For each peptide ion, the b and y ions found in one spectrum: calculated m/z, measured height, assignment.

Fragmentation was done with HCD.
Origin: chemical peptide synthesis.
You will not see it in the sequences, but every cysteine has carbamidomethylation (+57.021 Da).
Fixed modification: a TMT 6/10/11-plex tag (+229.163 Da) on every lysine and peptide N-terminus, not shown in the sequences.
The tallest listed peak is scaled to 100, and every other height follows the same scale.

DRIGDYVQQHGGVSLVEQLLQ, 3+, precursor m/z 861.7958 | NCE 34
(147.076, 100) <y1>
(260.160, 48) <y2>
(345.197, 16) <b1>
(393.719, 40) <b5^2>
(475.251, 3) <b6^2>
(501.303, 7) <y4>
(524.785, 5) <b7^2>
(588.814, 22) <b8^2>
(652.843, 48) <b9^2>
(721.373, 40) <b10^2>
(749.884, 26) <b11^2>
(768.412, 3) <y14^2>
(778.394, 52) <b12^2>
(786.431, 41) <b5>
(827.929, 55) <b13^2>
(871.445, 55) <b14^2>
(927.987, 59) <b15^2>
(949.494, 3) <b6>
(977.521, 45) <b16^2>
(1042.045, 62) <y19^2>
(1048.562, 7) <b7>
(1106.071, 48) <b18^2>
(1162.613, 9) <b19^2>
(1176.621, 10) <b8>
(1304.680, 14) <b9>
(1441.739, 5) <b10>

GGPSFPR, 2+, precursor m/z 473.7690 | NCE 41
(175.119, 62) <y1>
(272.172, 35) <y2>
(287.192, 16) <b1>
(302.166, 1) <y5^2>
(344.213, 44) <b2>
(419.240, 8) <y3>
(441.266, 6) <b3>
(506.272, 3) <y4>
(528.298, 100) <b4>
(603.325, 9) <y5>
(660.346, 9) <y6>
(675.366, 29) <b5>

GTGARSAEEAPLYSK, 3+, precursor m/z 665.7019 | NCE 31
(336.703, 16) <b5^2>
(376.276, 19) <y1>
(380.219, 6) <b6^2>
(415.738, 3) <b7^2>
(418.758, 48) <y5^2>
(454.276, 6) <y6^2>
(463.308, 45) <y2>
(480.259, 45) <b8^2>
(544.780, 100) <b9^2>
(580.299, 77) <b10^2>
(626.371, 55) <y3>
(628.825, 26) <b11^2>
(685.367, 39) <b12^2>
(739.455, 13) <y4>
(766.899, 13) <b13^2>
(810.415, 6) <b14^2>
(836.508, 39) <y5>
(907.545, 16) <y6>
(1036.588, 6) <y7>
(1088.553, 3) <b9>
(1159.590, 6) <b10>